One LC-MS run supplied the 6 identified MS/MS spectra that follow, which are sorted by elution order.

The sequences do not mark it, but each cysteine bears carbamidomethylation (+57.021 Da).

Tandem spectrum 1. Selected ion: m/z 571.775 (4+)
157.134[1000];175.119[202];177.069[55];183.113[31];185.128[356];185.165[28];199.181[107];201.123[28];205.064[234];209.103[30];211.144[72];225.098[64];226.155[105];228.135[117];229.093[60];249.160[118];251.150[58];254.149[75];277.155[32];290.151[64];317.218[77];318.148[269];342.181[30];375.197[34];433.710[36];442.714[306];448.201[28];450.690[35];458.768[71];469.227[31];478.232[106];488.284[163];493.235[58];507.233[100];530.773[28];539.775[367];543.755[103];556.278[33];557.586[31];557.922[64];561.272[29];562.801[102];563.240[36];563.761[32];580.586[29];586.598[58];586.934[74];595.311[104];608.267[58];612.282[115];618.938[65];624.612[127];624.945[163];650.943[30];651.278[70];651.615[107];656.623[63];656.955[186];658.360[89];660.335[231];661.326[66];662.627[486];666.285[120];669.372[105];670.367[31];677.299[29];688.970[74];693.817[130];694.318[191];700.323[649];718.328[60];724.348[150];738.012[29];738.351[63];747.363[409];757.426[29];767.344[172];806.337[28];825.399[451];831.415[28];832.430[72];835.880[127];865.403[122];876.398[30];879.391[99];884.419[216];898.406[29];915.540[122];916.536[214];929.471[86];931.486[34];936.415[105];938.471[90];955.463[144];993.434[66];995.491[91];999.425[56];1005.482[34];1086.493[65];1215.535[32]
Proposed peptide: ALLNNSHFYHMAHSGDLAER at M+1
Confidence in the match: confident, 99%
Assigned peaks: a2 157.13, y1 175.12, b2 185.13, AH internal 209.10, SH internal 225.10, LN internal 228.14, NN internal 229.09, y3 375.20, y8-H2O++ 433.71, y8++ 442.71, HFY internal 448.20, y9-H2O++ 469.23, y9++ 478.23, y4 488.28, b9++ 530.77, y10++ 543.76, y14+++ 557.59, y14+++ M+1 557.92, y15+++ 586.60, y15+++ M+1 586.93, b6-H2O 595.31, y11++ 612.28, y16+++ 624.61, y16+++ M+1 624.95, y6 660.34, y17+++ 662.63, y12++ 693.82, y12++ M+1 694.32, b12++ 700.32, y19+++ 738.01, y19+++ M+1 738.35, y7 747.36, y13++ 767.34, y14++ 835.88, y15++ 879.39, y8 884.42, b16++ 898.41, y16++ 936.42, y9 955.46, y17++ 993.43, y10 1086.49

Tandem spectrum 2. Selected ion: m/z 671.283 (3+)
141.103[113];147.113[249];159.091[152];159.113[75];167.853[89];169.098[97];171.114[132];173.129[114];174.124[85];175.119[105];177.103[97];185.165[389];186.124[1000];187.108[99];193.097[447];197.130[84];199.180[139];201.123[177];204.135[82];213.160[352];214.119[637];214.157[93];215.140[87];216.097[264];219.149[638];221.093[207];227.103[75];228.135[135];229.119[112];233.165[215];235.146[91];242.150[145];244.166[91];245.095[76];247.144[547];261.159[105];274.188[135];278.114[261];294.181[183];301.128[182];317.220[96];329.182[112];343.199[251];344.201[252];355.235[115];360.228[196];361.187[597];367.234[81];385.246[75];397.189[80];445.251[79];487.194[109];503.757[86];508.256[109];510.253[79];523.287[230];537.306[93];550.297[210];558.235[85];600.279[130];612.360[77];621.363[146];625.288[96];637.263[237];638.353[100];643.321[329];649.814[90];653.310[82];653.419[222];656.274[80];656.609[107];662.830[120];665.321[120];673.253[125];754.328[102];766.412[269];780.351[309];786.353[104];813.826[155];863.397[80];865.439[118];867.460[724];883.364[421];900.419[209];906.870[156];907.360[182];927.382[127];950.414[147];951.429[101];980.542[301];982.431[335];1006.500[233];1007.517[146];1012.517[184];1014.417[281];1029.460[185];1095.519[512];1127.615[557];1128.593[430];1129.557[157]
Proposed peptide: GYGFGGGAGCLSM[Oxidation]DDGAQFK at M+1
Confidence in the match: fairly confident, 90%
Assigned peaks: y1 147.11, a2 193.10, b2 221.09, y4++ 247.14, b3 278.11, y2 294.18, y5 550.30, y6 665.32, y7 780.35, y8 927.38, y9-CH4SO 950.41, y9 1014.42

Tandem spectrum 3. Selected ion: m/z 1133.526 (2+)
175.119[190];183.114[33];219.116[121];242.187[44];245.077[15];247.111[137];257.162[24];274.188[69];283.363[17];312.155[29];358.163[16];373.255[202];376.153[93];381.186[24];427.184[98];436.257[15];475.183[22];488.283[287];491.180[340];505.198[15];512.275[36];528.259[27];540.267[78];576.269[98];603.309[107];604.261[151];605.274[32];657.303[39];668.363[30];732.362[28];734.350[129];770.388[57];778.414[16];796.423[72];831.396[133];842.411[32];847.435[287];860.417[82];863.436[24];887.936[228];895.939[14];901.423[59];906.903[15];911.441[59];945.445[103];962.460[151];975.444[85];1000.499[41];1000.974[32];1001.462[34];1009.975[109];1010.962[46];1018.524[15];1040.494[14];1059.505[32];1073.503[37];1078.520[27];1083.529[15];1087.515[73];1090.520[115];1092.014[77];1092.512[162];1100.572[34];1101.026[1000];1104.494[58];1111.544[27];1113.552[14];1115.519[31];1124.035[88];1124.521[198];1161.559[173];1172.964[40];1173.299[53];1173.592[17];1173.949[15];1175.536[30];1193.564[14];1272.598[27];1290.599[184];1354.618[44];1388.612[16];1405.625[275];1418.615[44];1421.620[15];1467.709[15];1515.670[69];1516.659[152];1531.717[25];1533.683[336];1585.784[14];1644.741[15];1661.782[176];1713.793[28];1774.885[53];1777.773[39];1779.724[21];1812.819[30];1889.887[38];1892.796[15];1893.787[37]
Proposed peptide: M[Oxidation]VEDLKQDEAQDLMDDVVR at M+1
Confidence in the match: confident, 99%
Assigned peaks: y1 175.12, b2-CH4SO 183.11, a2 219.12, LK internal 242.19, ED internal 245.08, b2 247.11, y2-NH3 257.16, y2 274.19, b3-CH4SO 312.16, EDL internal 358.16, y3 373.26, b3 376.15, b4-CH4SO 427.18, DLMD internal 475.18, y4 488.28, b4 491.18, b5-CH4SO 540.27, a5 576.27, y5 603.31, b5 604.26, b6-CH4SO 668.36, b6 732.36, y6 734.35, b7-CH4SO 796.42, y14++ 831.40, b7-H2O 842.41, y7 847.44, b7 860.42, y15++ 887.94, y16++ 945.45, y8 962.46, b8 975.44, y17-H2O++ 1000.97, y17-NH3++ 1001.46, y17++ 1009.98, b9-CH4SO 1040.49, y18++ 1059.51, y9-NH3 1073.50, y9 1090.52, precursor-CH4SO++ 1101.03, b9 1104.49, y10 1161.56, b10 1175.54, y11-H2O 1272.60, y11 1290.60, b12-CH4SO 1354.62, y12-NH3 1388.61, y12 1405.63, b12 1418.62, y13-H2O 1515.67, y13-NH3 1516.66, y13 1533.68, y14 1661.78, b15 1777.77, y16 1889.89, b16 1892.80, b16 M+1 1893.79

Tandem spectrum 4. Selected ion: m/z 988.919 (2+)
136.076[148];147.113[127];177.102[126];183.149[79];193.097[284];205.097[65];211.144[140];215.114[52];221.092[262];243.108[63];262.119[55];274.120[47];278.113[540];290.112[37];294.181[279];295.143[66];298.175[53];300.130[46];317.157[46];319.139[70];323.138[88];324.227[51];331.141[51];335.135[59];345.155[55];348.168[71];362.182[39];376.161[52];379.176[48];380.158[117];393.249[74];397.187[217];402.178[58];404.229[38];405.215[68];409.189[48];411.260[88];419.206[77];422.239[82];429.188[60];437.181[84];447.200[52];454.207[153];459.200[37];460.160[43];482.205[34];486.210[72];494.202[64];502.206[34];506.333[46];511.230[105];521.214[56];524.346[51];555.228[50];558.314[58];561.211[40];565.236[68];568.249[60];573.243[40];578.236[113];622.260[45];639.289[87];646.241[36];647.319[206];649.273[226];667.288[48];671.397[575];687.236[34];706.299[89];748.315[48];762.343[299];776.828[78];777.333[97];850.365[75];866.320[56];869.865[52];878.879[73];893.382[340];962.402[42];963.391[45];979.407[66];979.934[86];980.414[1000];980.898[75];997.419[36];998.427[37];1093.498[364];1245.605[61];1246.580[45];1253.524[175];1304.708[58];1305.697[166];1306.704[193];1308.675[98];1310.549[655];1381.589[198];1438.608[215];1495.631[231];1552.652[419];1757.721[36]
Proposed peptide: GYGFGGGAGCLSMDD[Dehydrated]GAQFK
Confidence in the match: fairly confident, 85%
Lower-ranked matches: other, doubtful, 15%
Assigned peaks: imm. Y 136.08, y1 147.11, GF-CO internal 177.10, a2 193.10, GF internal 205.10, b2 221.09, GGGA internal 243.11, GFG internal 262.12, CL internal 274.12, b3 278.11, y2 294.18, GFGG internal 319.14, GCL internal 331.14, AGCL internal 402.18, y3-H2O 404.23, y3-NH3 405.22, y3 422.24, a5 454.21, b5 482.21, b6-H2O 521.21, b7-H2O 578.24, a8 639.29, y6 647.32, b8-H2O 649.27, b8 667.29, b9-H2O 706.30, y15++ 748.32, y7 762.34, y16++ 776.83, y16++ M+1 777.33, y17++ 850.37, b10-H2O 866.32, y18-H2O++ 869.87, y18++ 878.88, y8 893.38, y9-H2O 962.40, y9-NH3 963.39, b11-H2O 979.41, y9 980.41, b11 997.42, b11 M+1 998.43, y10 1093.50, y11 1253.52, y12 1310.55, y13 1381.59, y14 1438.61, y15 1495.63, y16 1552.65

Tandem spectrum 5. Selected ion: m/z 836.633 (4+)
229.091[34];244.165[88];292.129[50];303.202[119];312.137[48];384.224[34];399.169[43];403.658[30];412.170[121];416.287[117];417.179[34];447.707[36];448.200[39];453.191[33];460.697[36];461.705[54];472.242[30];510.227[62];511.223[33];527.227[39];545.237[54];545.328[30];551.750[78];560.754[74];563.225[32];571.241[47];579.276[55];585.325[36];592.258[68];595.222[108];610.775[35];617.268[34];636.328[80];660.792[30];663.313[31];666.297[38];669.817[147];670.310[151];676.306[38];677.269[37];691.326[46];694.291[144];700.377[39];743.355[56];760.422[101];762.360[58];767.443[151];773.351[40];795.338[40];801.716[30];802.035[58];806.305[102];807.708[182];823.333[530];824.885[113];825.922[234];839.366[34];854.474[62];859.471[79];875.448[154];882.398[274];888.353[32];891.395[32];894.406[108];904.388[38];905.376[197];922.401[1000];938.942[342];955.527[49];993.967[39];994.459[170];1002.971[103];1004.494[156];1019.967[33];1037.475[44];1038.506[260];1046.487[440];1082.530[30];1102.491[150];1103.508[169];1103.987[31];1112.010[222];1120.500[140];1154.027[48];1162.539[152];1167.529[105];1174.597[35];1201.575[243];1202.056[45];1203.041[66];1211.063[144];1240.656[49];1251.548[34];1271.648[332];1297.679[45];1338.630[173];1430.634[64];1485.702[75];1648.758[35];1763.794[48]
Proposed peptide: NNNDHVEVPTMSQIDYFHYYDNTELGVK at M+1
Confidence in the match: confident, 99%
Assigned peaks: b2 229.09, y3 303.20, b7-NH3++ 403.66, b7++ 412.17, y4 416.29, PTMS internal 417.18, YFH internal 448.20, b8-NH3++ 453.19, b8++ 461.71, b9++ 510.23, PTMSQ internal 545.24, y5 545.33, b10-H2O++ 551.75, b10++ 560.75, DYFH internal 563.23, b5 595.22, b11-H2O++ 617.27, b12-H2O++ 660.79, a6 666.30, y11++ 669.82, b6-NH3 677.27, b6 694.29, y12++ 743.36, y7 760.42, a7 795.34, b7-NH3 806.31, y20+++ 807.71, b7 823.33, y13++ 824.89, b15-NH3++ 839.37, y8 875.45, y14++ 882.40, a8 894.41, b8-H2O 904.39, b8-NH3 905.38, b8 922.40, y15++ 938.94, y16-H2O++ 993.97, y16-NH3++ 994.46, y16++ 1002.97, y17-H2O++ 1037.48, y9 1038.51, y17++ 1046.49, b10-H2O 1102.49, y18++ 1112.01, b10 1120.50, y19-NH3++ 1154.03, y19++ 1162.54, y10 1201.58, y20-H2O++ 1202.06, y20++ 1211.06, b11 1251.55, y11 1338.63, y12 1485.70, y13 1648.76, y14 1763.79

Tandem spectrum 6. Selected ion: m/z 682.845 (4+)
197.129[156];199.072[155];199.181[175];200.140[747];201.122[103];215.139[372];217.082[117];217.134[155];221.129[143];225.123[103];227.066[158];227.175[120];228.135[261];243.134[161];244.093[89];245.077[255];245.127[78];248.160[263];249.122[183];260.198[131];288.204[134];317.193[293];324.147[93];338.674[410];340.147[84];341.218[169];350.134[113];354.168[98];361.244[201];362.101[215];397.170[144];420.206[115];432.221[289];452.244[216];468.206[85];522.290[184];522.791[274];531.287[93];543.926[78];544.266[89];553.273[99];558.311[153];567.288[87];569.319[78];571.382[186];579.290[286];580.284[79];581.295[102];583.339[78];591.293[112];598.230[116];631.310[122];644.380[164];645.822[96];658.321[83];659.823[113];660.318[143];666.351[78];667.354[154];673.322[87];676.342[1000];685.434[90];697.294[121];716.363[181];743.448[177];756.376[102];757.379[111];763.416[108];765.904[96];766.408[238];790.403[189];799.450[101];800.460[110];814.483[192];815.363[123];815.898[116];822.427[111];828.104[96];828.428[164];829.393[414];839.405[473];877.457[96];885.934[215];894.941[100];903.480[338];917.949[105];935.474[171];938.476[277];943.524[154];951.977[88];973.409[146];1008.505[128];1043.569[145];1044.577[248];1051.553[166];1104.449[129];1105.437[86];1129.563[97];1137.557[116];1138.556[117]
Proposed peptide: EDLGINLHHWHWHLVYPFDAAR at M+2
Confidence in the match: confident, 99%
Assigned peaks: a2 217.08, b2-H2O 227.07, b2 245.08, y3 317.19, y6++ 338.67, b3-H2O 340.15, INL internal 341.22, b4-H2O 397.17, y7++ 420.21, y4 432.22, y5 579.29, y6 676.34, y12++ 756.38, y19+++ 790.40, b13-H2O++ 829.39, y7 839.41, b14-H2O++ 885.93, b14++ 894.94, y14++ 917.95, b15-H2O++ 935.47, y8 938.48, y9 1051.55

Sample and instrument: Organism(s): Psylliodes chrysocephalus. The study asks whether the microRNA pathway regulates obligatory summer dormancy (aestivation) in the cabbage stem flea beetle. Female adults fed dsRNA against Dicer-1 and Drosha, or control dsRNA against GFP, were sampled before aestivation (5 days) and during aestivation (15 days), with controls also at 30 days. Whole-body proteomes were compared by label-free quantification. Whole bodies of four females pooled, urea/thiourea extraction, chloroform/methanol precipitation, trypsin digestion in RapiGest, C18 StageTip cleanup; nano-LC reversed phase on Q Exactive HF, data-dependent top-10 HCD, label-free quantification in MaxQuant. Sample details: material: whole body, adult females (pool of 4). Enzymatic digestion was performed using trypsin. Precursors were fragmented using HCD.